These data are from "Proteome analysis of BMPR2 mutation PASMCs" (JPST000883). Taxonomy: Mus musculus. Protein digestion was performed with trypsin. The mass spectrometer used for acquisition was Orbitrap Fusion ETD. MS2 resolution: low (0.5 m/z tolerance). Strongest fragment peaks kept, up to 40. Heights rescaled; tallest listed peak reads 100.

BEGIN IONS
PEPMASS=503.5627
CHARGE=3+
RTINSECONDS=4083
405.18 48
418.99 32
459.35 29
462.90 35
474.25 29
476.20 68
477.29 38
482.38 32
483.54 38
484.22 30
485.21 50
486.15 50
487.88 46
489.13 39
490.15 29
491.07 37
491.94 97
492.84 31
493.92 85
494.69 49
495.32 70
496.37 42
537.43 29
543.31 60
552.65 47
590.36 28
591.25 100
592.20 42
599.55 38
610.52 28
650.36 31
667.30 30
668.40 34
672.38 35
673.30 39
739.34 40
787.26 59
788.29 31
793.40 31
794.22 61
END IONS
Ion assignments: {"405.18": "y3", "476.20": "y4", "591.25": "y5", "543.31": "b5", "787.26": "b7", "552.65": "b10++", "592.20": "y5 iso1", "788.29": "b7 iso1"}
Leading candidate: DQSLVEDMDAMVR
Match confidence: near certain, 99%
Runners-up: n/a
Modifications: none; Molecular formula: C60H101N17O24S2; Monoisotopic mass: 1507.6647 Da; Mass error: +1.1 ppm; Intensity explained: 26%; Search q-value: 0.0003